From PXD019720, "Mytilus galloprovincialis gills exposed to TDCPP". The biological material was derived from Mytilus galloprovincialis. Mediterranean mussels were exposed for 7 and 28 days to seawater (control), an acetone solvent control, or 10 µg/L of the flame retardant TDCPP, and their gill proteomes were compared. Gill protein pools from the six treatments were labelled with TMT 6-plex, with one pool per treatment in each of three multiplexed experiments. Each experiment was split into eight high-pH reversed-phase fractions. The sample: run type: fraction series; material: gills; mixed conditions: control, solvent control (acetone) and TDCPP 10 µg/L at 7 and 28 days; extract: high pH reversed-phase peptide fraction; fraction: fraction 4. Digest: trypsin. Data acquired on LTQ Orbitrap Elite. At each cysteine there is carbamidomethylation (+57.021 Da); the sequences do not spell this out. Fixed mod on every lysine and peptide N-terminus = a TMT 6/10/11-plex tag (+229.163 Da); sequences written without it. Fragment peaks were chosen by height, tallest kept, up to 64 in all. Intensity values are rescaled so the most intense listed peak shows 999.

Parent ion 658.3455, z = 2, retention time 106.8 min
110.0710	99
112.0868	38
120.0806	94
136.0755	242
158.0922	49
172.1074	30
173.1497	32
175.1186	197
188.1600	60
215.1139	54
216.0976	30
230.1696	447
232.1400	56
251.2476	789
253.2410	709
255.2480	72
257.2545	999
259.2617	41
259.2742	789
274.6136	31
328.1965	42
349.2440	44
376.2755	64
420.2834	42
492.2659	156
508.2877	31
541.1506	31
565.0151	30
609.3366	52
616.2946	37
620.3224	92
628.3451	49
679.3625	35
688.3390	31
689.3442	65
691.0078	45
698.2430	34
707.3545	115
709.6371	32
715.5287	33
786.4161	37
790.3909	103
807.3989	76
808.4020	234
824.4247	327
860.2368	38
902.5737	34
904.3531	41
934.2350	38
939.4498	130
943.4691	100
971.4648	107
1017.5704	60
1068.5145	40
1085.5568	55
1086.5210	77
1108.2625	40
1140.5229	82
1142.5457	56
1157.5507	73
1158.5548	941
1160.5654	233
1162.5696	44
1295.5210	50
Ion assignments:
y1+ +R: 175.1186
y2+ +G: 232.1400
y4+ +YL: 508.2877
y5+ +T: 609.3366
y7+ +QS: 824.4247
y8+ +D: 939.4498
b2+ +FD: 492.2659
b3+ +Q: 620.3224
b4+ +S: 707.3545
b5+ +T: 808.4020
b6+ +Y: 971.4648
y1-NH3+: 158.0922
y2-NH3+: 215.1139
y3-NH3+: 328.1965
y7-NH3+: 807.3989
b4-H2O+: 689.3442
b5-H2O+: 790.3909
a1+: 349.2440
a4+: 679.3625
a6+: 943.4691
immonium R-NH3: 112.0868
immonium F: 120.0806
immonium Y: 136.0755
whole tag: 230.1696
Sequence: FDQSTYLGR, probability 99%
Modified residues: only the fixed ones; Error: -0.5 ppm; Backbone bonds with an ion: 8 of 8; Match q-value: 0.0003; Neutral mass: 1314.676 Da; Residues whose order the peaks leave open: none